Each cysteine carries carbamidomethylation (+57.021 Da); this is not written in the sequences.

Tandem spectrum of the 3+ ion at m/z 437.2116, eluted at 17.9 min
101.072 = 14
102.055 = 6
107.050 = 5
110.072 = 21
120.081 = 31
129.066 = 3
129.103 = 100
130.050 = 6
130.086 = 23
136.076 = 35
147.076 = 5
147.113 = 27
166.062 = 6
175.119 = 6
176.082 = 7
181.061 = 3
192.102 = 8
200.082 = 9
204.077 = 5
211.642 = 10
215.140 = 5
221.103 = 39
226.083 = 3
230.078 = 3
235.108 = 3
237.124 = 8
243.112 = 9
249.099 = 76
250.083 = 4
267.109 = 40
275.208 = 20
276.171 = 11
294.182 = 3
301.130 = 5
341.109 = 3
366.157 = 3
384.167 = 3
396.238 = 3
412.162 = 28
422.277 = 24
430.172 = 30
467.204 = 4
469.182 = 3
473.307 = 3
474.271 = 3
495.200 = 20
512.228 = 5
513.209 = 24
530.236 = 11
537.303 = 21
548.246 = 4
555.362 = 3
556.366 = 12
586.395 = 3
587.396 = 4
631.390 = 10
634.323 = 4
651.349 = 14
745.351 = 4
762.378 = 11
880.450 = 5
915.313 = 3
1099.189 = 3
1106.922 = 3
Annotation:
101.072,imm(Q)
102.055,a1
110.072,imm(H)
120.081,imm(F)
129.103,y1-H2O
130.086,y1-NH3
136.076,imm(Y)
147.113,y1
211.642,y3 2+
230.078,int ND
249.099,b2-H2O
267.109,b2
275.208,y2
276.171,int FK
301.130,int HY
412.162,b3-H2O
422.277,y3
430.172,b3
513.209,b4-H2O
530.236,int HYTQ
537.303,y4
634.323,y5-NH3
651.349,y5
762.378,y6-NH3
880.450,y7
Matches: {"EHYTQNDFKK": "99%"}
Mods: none
Precursor mass error: +2.4 ppm
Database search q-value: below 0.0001
Precursor neutral mass: 1308.613 Da

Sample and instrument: Recorded for this sample: organism: Treponema phagedenis; material: cell pellet. The peptides result from digestion with trypsin. Instrument | Q Exactive.